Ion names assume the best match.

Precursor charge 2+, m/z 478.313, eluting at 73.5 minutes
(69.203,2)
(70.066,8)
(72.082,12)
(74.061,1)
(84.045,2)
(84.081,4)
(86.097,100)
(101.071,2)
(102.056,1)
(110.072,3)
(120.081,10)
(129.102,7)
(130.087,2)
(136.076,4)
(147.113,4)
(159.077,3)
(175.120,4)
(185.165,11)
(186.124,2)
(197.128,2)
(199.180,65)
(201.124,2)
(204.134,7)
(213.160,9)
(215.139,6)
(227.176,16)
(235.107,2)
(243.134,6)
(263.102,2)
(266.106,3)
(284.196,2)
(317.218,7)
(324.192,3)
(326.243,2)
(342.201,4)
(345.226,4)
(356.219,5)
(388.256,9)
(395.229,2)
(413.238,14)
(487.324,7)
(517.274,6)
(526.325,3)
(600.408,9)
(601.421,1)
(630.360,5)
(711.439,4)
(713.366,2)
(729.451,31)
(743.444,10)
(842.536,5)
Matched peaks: {"immonium V": 72.082, "immonium E-H2O": 84.045, "immonium K-NH3": 84.081, "immonium L/I": 86.097, "immonium E": 102.056, "y1-H2O": 129.102, "y1-NH3": 130.087, "y1": 147.113, "internal-IV-CO": 185.165, "y2-H2O": 186.124, "a2": 199.180, "y2": 204.134, "internal-IV": 213.160, "internal-IE-CO": 215.139, "b2": 227.176, "internal-IE": 243.134, "internal-IVA": 284.196, "y3": 317.218, "internal-EIV-H2O": 324.192, "internal-EIV": 342.201, "b3": 356.219, "y4": 388.256, "internal-EIVA": 413.238, "y5": 487.324, "y6": 600.408, "y7-H2O": 711.439, "y7": 729.451, "y8": 842.536}
Match: LIEIVAIGK (confidence 0.99)
PTMs: none | Calculated monoisotopic mass: 954.6114 Da | Matched intensity: 81% | Cleavages seen: 8 of 8 | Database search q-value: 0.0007 | Source protein: Potassium-transporting ATPase ATP-binding subunit (kdpB, A0ABX6EJ37) | Measured neutral mass: 954.611 Da | Order not fixed by the main ion series: none

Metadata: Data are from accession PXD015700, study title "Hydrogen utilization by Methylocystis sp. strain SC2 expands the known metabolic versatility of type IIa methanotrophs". The origin of the sample is Methylocystis hydrogenophila. Sample details: strain: SC2; material: cells. Protease for the digest: trypsin. Instrument: Q Exactive.